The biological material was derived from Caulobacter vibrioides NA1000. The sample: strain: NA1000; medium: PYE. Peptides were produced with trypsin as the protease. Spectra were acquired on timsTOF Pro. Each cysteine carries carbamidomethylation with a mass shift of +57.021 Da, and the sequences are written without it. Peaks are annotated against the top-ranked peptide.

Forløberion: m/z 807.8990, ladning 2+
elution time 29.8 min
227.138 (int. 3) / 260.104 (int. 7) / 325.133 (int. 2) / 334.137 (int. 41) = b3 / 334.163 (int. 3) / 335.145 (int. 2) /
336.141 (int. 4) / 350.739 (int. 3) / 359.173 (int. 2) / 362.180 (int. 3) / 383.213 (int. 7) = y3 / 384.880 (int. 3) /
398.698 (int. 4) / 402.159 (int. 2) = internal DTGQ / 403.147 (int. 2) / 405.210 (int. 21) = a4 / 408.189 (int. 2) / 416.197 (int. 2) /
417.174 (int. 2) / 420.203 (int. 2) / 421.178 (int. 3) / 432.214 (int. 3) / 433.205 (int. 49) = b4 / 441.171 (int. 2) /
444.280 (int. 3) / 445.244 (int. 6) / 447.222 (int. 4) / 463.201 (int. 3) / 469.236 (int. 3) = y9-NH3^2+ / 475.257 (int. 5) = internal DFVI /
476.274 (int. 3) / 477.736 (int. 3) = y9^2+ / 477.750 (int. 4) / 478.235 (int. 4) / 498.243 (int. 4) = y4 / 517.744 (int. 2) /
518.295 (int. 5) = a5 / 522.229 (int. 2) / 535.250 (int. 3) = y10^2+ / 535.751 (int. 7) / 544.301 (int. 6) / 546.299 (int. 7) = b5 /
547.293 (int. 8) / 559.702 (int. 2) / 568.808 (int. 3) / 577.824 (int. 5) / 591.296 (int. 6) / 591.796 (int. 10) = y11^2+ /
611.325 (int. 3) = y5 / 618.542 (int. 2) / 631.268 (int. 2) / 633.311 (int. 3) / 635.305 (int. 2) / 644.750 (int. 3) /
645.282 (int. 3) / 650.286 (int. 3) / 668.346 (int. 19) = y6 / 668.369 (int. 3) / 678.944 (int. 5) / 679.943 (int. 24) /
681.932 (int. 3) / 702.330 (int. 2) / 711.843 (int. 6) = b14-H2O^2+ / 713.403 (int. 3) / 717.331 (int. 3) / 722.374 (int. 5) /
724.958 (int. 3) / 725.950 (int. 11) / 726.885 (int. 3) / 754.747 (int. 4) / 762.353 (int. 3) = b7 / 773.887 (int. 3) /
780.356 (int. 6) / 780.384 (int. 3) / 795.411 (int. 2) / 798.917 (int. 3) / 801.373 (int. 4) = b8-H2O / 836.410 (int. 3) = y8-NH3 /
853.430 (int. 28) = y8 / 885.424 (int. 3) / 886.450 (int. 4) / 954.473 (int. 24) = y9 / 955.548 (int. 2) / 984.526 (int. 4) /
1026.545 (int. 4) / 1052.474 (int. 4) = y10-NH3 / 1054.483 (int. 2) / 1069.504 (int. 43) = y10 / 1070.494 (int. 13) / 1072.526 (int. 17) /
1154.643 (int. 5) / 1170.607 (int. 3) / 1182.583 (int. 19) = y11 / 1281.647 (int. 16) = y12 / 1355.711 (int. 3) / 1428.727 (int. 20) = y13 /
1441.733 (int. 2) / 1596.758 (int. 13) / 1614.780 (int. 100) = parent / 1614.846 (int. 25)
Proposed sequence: ADFVIDTGQGLDHAR
ID confidence: 99%
PTMs: none
Error: +2.3 ppm
Explained intensity: 58%
Cleavages seen: 10 of 14
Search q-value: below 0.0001
Protein match: Dephospho-CoA kinase (coaE, P58100)